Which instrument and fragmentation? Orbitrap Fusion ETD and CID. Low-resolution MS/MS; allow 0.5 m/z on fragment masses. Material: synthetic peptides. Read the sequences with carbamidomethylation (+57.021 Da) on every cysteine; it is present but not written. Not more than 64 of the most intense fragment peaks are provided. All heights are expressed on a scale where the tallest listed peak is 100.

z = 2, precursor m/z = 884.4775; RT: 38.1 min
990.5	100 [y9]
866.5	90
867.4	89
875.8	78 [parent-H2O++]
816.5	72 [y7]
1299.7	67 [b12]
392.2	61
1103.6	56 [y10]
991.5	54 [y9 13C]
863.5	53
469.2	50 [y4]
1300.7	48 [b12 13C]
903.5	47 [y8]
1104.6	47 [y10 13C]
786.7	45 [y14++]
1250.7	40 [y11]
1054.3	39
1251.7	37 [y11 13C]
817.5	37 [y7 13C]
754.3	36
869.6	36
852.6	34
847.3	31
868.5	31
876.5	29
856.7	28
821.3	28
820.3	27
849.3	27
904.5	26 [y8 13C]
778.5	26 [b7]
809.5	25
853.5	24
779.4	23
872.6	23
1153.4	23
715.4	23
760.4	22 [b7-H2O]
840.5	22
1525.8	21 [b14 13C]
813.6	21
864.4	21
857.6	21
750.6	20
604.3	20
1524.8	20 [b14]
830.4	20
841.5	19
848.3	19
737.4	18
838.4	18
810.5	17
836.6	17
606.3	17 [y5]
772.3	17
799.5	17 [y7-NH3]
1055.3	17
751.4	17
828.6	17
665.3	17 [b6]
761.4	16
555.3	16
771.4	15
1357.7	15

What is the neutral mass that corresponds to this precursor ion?
By the relation M = (m/z − 1.00728) × 2, M is 1766.940 Da.

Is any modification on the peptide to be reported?
No, none.

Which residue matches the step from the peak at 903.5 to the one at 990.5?
Measured gap 87.0 versus residue mass 87.0: a match to serine (S).

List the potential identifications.
PVASYFLSSPLHPQPK
Chance of being right: 99%

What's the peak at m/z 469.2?
The ion y4 gives the peak at m/z 469.2; it corresponds to the last 4 residues (PQPK), charge 1+.

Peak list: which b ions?
b6, b7, b12 and b14.